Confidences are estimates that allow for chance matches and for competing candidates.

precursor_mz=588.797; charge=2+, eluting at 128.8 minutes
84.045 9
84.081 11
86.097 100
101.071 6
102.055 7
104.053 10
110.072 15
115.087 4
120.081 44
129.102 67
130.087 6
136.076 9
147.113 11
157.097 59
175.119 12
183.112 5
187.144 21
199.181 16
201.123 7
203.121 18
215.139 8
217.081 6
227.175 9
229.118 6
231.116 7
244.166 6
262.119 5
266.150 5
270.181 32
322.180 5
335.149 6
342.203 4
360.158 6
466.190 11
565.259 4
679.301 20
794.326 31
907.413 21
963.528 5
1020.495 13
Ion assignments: imm L/I = 86.097, a1 = 129.102, b1 = 157.097, b2 = 270.181, y6 = 794.326, y7 = 907.413, y5 = 679.301, internal VM-28 = 203.121, internal LL-28 = 199.181, y8 = 1020.495, y1 = 175.119, y3 = 466.190, imm M = 104.053, internal LL = 227.175, internal LD-28 = 201.123, internal VM = 231.116, y2 = 335.149, internal LD = 229.118, y4 = 565.259, internal LLD = 342.203
Candidate sequences:
  (carb)-ILLDNVMC(cam)R, 0.90
Formula: C48H85N15O15S2
Calculated mass: 1175.5791 Da
Intensity explained: 70%
Bond coverage: 8 of 8
Protein: SRCR domain-containing protein (NEMVEDRAFT_v1g130928, A7STB9)
Observed mass: 1175.579 Da

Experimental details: Sample organism: Nematostella vectensis. Digestion: trypsin. Acquired on Q Exactive with HCD.